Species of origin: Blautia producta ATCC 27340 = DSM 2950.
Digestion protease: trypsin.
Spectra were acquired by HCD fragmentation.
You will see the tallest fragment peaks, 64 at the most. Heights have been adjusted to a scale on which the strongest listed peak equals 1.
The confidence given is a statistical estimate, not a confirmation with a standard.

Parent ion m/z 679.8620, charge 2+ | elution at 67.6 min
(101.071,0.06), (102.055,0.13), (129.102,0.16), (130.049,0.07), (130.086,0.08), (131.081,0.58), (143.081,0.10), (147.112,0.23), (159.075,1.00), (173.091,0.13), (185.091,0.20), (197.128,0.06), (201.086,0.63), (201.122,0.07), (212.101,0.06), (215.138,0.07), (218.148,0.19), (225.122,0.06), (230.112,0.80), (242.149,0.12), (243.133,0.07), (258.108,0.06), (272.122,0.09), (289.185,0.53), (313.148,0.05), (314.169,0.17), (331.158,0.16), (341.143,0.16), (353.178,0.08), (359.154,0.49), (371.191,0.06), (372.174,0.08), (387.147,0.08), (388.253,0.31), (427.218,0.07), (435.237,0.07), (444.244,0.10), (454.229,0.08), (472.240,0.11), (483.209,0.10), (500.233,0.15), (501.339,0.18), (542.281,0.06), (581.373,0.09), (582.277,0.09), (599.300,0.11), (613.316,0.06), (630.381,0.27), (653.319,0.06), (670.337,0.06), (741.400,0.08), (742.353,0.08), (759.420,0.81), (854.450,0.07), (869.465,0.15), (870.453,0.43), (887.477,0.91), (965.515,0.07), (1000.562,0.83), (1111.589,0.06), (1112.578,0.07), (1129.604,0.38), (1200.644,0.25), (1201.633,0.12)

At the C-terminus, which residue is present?
The residue is lysine (K).

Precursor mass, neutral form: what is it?
1357.709 Da, the result of (m/z minus 1.00728) times 2.

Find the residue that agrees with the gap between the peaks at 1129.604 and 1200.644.
gap=71.040; residue=alanine (A); residue mass=71.037

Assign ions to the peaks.
147.112: y1, 218.148: y2, 289.185: y3, 388.253: y4, 501.339: y5, 630.381: y6, 759.420: y7, 887.477: y8, 444.244: y8(2+), 1000.562: y9, 1129.604: y10, 1200.644: y11, 159.075: b2, 230.112: b3, 359.154: b4, 472.240: b5, 129.102: y1-H2O, 130.086: y1-NH3, 201.122: y2-NH3, 869.465: y8-H2O, 870.453: y8-NH3, 435.237: y8-H2O(2+), 1111.589: y10-H2O, 1112.578: y10-NH3, 212.101: b3-H2O, 341.143: b4-H2O, 454.229: b5-H2O, 131.081: a2, 331.158: a4, 143.081: int AA, 173.091: int AE-CO, 201.086: int AE, 215.138: int EL-CO, 225.122: int EL-H2O, 242.149: int LQ, 243.133: int EL, 258.108: int QE, 272.122: int AAE, 314.169: int AEL, 353.178: int ELQ-H2O, 371.191: int ELQ, 372.174: int EEL, 387.147: int QEE, 500.233: int ELQE, 101.071: Q immonium, 102.055: E immonium

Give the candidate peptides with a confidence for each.
SAAELQEELVAAK
How sure: 99%
Not ruled out: none

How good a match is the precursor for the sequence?
The deviation from the calculated m/z of 679.8617 is +0.4 ppm.

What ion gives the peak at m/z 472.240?
m/z 472.240: b5, the first 5 residues (SAAEL), charge 1+.

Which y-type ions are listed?
y1, y2, y3, y4, y5, y6, y7, y8, y9, y10 and y11.

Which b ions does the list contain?
b2, b3, b4 and b5.